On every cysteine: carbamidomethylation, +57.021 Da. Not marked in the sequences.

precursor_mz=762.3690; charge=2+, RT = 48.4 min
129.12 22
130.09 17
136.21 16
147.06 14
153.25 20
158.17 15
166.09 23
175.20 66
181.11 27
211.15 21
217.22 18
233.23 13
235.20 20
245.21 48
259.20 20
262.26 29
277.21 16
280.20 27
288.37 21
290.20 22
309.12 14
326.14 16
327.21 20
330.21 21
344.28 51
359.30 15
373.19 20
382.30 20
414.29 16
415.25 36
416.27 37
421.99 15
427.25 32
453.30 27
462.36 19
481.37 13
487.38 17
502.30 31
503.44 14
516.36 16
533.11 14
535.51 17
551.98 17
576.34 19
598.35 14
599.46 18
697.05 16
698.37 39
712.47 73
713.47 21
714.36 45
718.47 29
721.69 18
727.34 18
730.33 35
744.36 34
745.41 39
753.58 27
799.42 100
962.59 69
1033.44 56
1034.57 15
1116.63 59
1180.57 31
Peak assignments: 136.21 is immonium Y, 158.17 is y(1)-NH3+, 175.20 is y(1)+, 217.22 is a(2)+, 245.21 is b(2)+, 326.14 is b(3)-H2O+, 344.28 is b(3)+, 414.29 is y(4)-NH3+, 502.30 is y(5)+, 598.35 is y(6)-NH3+, 712.47 is y(7)+, 713.47 is y(7)+ isotope, 753.58 is parent-H2O++, 799.42 is y(8)+, 962.59 is y(9)+, 1033.44 is y(10)+, 1034.57 is y(10)+ isotope, 1180.57 is y(11)+
Sequence: M(ox)PVM(ox)AYSPLAQAGR
Match confidence: almost certain
Mods: oxidation on M1 and oxidation on M4 | Elemental formula: C65H106N18O20S2 | Calculated mass: 1522.7272 Da | Intensity explained: 39% | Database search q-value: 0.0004 | Neutral mass: 1522.723 Da | Order taken from the database: M1-P2, P8-L9, A10-G13

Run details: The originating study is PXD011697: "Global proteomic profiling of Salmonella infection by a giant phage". Material from Salmonella phage SPN3US was analysed. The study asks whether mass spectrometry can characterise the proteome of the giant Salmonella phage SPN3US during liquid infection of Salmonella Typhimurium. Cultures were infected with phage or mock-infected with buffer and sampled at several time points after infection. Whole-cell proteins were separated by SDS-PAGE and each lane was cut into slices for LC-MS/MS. Proteolysis was carried out with trypsin. Data were collected on Orbitrap Fusion Lumos. MS2 resolution: low (0.5 m/z tolerance).